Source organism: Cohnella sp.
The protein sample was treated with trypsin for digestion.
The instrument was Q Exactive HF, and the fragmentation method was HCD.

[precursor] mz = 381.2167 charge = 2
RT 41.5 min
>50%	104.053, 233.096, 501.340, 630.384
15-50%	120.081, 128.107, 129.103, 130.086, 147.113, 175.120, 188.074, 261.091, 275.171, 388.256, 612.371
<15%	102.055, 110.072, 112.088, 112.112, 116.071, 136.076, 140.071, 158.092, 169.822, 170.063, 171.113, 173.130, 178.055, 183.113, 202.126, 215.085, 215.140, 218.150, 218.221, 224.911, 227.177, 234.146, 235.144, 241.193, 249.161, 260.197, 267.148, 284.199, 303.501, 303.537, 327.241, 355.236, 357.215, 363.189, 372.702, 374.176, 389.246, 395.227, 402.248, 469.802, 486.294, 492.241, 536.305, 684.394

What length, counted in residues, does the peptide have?
Length: 7 residues.

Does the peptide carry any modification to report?
Negative.

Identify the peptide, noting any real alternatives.
MELLGAK
Assignment confidence: almost certain
Next best: none found

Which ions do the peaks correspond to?
147.113 y1; 218.150 y2; 275.171 y3; 388.256 y4; 501.340 y5; 630.384 y6; 261.091 b2; 374.176 b3; 129.103 y1-H2O; 130.086 y1-NH3; 612.371 y6-H2O; 233.096 a2; 372.702 p-NH3^2+; 171.113 internal-LG; 227.177 internal-LL; 284.199 internal-LLG; 355.236 internal-LLGA; 102.055 immonium E; 104.053 immonium M

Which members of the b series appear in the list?
b2 and b3.

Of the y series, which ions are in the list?
y1, y2, y3, y4, y5 and y6.